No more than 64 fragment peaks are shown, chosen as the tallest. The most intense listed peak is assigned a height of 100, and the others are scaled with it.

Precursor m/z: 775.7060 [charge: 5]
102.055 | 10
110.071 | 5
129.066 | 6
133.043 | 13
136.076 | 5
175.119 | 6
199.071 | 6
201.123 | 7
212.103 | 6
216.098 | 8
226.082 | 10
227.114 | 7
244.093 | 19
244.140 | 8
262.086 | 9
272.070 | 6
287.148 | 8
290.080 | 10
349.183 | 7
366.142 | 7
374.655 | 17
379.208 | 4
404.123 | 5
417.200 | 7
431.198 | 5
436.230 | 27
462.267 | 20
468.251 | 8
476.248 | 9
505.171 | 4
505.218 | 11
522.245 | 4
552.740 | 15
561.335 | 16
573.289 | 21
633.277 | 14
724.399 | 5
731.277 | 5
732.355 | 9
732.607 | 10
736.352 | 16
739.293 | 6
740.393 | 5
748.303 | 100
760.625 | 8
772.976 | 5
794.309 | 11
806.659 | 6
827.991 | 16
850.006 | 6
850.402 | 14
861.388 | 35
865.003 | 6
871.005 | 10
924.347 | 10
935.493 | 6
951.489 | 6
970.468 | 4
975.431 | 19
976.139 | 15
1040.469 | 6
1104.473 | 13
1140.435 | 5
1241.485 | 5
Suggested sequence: SRTC(+57.02)QDINEC(+57.02)ETTNEC(+57.02)REDEM(+15.99)C(+57.02)W(+3.99)NYHGGFR
Match probability: 0.90
Calculated monoisotopic mass: 3873.4930 Da
Precursor error: +0.1 ppm
Matched intensity: 73%
Bond coverage: 18 of 29
Source protein: EGF-containing fibulin-like extracellular matrix protein 1 (EFEMP1, Q12805)
Location: 329-358
Organism: Homo sapiens
Measured neutral mass: 3873.494 Da
Residues whose order the peaks leave open: S1-R2, T3-C4, N14-C22, G28-F29
Annotation:
imm. E 102.055
imm. H 110.071
imm. C(cam) 133.043
imm. Y 136.076
y1 175.119
internal TN 216.098
b2-NH3 227.114
internal QD 244.093
b2 244.140
internal TC(+57.02) 262.086
internal EC(+57.02)-H2O 272.070
y5(2+) 287.148
internal EC(+57.02) 290.080
b6-NH3(2+) 366.142
b6(2+) 374.655
y3 379.208
internal C(+57.02)QD 404.123
b7(2+) 431.198
y4 436.230
internal TC(+57.02)QD 505.171
b4 505.218
b9(2+) 552.740
y5 573.289
b5 633.277
b6-NH3 731.277
y6 736.352
b12-NH3(2+) 739.293
b6 748.303
y17(3+) 760.625
y18(3+) 794.309
y19(3+) 827.991
y7 850.402
b7 861.388
y20(3+) 871.005
y21(3+) 924.347
b8 975.431
y8 1040.469
b9 1104.473
y17(2+) 1140.435
y19(2+) 1241.485

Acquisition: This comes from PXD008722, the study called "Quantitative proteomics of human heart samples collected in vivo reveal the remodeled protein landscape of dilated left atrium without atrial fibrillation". The sample was prepared from Homo sapiens. Deep label-free proteomics of cardiac biopsies taken during mitral valve surgery from patients with mitral valve regurgitation and dilated left atrium but no atrial fibrillation, comparing right atrium, left atrium and left ventricle. These runs cover only right atrial biopsies from three individuals, each pre-fractionated into 12 high-pH fractions. The digest was prepared with trypsin. Run on Q Exactive, fragmented with HCD.